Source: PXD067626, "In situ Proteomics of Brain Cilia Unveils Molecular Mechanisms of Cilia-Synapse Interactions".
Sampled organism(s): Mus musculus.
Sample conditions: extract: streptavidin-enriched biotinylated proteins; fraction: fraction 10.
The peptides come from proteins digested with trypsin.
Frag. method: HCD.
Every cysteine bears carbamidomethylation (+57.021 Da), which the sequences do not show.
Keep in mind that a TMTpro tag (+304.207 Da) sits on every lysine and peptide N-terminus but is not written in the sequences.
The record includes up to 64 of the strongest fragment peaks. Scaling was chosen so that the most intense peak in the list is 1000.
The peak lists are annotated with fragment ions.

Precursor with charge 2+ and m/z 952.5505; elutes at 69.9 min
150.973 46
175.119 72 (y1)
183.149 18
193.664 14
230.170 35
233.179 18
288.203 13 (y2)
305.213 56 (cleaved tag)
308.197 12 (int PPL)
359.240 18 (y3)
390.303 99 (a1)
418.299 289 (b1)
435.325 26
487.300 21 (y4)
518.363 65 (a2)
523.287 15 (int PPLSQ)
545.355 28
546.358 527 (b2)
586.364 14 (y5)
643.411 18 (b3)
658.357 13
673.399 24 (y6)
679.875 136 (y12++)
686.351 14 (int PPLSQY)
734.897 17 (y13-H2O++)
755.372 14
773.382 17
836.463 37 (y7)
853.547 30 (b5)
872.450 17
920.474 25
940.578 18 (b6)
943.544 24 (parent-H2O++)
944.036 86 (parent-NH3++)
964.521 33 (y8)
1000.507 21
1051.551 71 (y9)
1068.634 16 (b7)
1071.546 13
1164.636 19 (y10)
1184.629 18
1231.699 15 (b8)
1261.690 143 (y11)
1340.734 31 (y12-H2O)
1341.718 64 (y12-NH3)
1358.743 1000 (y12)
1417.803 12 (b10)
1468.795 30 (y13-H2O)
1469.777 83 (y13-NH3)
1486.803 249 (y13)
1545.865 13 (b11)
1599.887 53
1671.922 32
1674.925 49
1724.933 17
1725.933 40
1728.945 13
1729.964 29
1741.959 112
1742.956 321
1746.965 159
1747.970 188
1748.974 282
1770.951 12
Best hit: LQPPLSQYSVQALR, firm, 99%
Molecular formula: C80[13C]7H143N21[15N]2O24; Error: +0.7 ppm; Bond coverage: 13 of 13; Organism: Mus musculus; Order not shown by the fragments: none